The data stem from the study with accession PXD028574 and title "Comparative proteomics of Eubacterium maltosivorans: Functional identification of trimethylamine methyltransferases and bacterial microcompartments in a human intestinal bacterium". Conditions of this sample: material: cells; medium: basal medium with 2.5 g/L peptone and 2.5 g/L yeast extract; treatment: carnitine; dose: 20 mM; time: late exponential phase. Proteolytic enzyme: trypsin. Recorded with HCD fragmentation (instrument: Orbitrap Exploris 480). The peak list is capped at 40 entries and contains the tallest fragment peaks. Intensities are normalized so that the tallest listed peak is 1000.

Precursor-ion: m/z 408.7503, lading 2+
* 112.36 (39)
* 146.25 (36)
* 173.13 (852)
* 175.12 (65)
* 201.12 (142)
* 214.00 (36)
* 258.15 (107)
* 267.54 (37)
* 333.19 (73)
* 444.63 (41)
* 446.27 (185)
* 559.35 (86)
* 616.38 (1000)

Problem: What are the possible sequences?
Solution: SIGILSAR
Conf.: 99%

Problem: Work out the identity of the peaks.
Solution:
ion	m/z
a2	173.13
y1	175.12
b2	201.12
b3	258.15
y3	333.19
y4	446.27
y5	559.35
y6	616.38

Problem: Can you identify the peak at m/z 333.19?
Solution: The identity of the m/z 333.19 peak is y3: the last 3 residues (SAR), charge 1+.

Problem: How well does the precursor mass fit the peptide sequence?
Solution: The error is -0.6 ppm relative to the theoretical m/z of 408.7505.

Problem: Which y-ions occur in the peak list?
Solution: y1, y3, y4, y5 and y6.

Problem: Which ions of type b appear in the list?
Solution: b2 and b3.